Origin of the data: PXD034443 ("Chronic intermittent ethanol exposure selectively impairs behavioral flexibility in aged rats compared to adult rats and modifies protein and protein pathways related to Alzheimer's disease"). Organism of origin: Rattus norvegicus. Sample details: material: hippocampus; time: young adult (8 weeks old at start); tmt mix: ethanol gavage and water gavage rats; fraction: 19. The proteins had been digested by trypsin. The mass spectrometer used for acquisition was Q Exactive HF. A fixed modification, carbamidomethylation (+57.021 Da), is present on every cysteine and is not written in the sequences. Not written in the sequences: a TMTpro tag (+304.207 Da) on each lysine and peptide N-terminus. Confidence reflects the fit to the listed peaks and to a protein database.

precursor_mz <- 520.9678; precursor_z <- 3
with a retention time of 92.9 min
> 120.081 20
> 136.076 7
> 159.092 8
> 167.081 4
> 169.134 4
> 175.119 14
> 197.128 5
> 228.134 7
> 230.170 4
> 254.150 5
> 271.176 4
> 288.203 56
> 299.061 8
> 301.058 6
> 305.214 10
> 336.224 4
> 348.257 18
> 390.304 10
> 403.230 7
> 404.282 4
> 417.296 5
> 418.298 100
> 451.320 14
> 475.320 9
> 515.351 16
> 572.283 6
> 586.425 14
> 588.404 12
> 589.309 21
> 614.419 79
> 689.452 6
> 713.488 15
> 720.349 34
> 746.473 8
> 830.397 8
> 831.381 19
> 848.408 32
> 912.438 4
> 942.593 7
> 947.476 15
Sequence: LPVVQMWDLR
Certainty: almost certain
Elemental formula: C66[13C]7H118N16[15N]2O17S
Calculated mass: 1559.8819 Da
Error: -0.2 ppm
Explained intensity: 77%
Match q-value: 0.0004
Protein: Protein transport protein Sec31A (Sec31a, Q9Z2Q1)
Neutral mass: 1559.882 Da
Order taken from the database: none
Peaks accounted for: 159.092 -> imm(W) | 169.134 -> PV-CO internal | 175.119 -> y1 | 197.128 -> PV internal | 228.134 -> VQ internal | 271.176 -> y2-NH3 | 288.203 -> y2 | 305.214 -> tag ion | 390.304 -> a1 | 403.230 -> y3 | 418.298 -> b1 | 515.351 -> b2 | 572.283 -> y4-NH3 | 586.425 -> a3 | 589.309 -> y4 | 614.419 -> b3 | 713.488 -> b4 | 720.349 -> y5 | 830.397 -> y6-H2O | 831.381 -> y6-NH3 | 848.408 -> y6 | 947.476 -> y7